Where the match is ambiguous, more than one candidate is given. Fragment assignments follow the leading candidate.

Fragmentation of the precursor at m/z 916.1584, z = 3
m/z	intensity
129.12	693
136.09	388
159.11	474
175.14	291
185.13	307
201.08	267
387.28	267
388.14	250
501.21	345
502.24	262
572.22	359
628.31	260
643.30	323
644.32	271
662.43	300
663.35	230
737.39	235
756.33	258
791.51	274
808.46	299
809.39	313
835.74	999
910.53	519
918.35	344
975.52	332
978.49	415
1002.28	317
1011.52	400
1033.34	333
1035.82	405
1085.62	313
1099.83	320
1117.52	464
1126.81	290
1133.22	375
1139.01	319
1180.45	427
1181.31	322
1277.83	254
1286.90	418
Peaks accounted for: 175.14 y1 +R, 387.28 y3 +LV, 978.49 y18^2, 835.74 y22^3, 791.51 b6, 975.52 b8 +AL, 808.46 b15^2, 1180.45 b21^2, 1286.90 b23^2 +LV, 1277.83 b23-H2O^2, 1117.52 b10 or y20^2, 910.53 precursor-H2O^3, 136.09 imm. Y
Proposed peptide: LENRYDALAAQVAAEVQFVRDLVR
P(correct): 90%
Could also be: -
Modified residues: none
Chemical formula: C121H196N36O37
Theoretical neutral mass: 2745.4562 Da
Precursor error: -1.0 ppm
Intensity explained: 38%
Bond coverage: 6 of 23
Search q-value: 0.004
From protein: Death-associated protein kinase 3 (Dapk3, O54784)
Order not fixed by the main ion series: L1-E2, N3-D6, A7-L8, A9-E15, V16-D21, L22-V23

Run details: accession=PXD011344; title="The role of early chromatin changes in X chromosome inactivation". The sample was obtained from Mus musculus. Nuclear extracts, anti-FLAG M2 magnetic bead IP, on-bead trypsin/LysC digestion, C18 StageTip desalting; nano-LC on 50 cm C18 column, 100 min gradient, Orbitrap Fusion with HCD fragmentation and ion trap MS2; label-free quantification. Sample details: strain: TX1072 female embryonic stem cell line or derived clone; material: embryonic stem cell nuclear extract; extract: anti-FLAG immunoprecipitation, on-bead digest. Digestion protease: trypsin. Acquired on Orbitrap Fusion with HCD. Fragment masses are of low resolution, good to about 0.5 m/z.